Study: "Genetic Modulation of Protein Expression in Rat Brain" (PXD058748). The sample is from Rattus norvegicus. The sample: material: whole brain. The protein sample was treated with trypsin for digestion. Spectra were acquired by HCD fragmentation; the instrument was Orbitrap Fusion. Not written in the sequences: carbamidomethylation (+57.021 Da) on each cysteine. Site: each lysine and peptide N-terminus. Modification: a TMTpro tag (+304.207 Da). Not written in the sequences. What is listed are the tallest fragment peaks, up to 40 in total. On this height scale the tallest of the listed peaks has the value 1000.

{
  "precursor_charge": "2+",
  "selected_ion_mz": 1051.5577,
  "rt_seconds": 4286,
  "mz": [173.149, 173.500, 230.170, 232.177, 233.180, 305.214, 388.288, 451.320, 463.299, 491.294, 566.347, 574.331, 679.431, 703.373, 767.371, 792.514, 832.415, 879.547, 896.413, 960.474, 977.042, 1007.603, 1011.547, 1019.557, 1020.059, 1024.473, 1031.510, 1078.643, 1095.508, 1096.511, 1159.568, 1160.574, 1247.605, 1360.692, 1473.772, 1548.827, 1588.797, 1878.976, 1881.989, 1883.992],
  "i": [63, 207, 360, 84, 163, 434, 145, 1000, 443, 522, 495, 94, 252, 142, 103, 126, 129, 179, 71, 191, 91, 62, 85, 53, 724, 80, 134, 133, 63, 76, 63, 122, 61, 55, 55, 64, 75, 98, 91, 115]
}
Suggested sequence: WM[Oxidation]EEQAQSLIDK, confident, 99%
Modified residues: oxidation on M2 | Precursor error: -0.1 ppm | Explained intensity: 65% | Cleavages seen: 10 of 11 | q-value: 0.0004 | Protein match: U1 small nuclear ribonucleoprotein C (Snrpc, D3ZCL3) | Position in protein: 41-52 | Residues whose order the peaks leave open: M2-E3
Ions assigned: [(305.21, "cleaved tag"), (451.32, "y1"), (463.30, "a1"), (491.29, "b1"), (566.35, "y2"), (574.33, "b2-CH4SO"), (679.43, "y3"), (703.37, "b3-CH4SO"), (767.37, "b3"), (792.51, "y4"), (832.42, "b4-CH4SO"), (879.55, "y5"), (896.41, "b4"), (960.47, "b5-CH4SO"), (1007.60, "y6"), (1019.56, "parent-CH4SO(2+)"), (1024.47, "b5"), (1031.51, "b6-CH4SO"), (1078.64, "y7"), (1095.51, "b6"), (1096.51, "b6 M+1"), (1159.57, "b7-CH4SO")]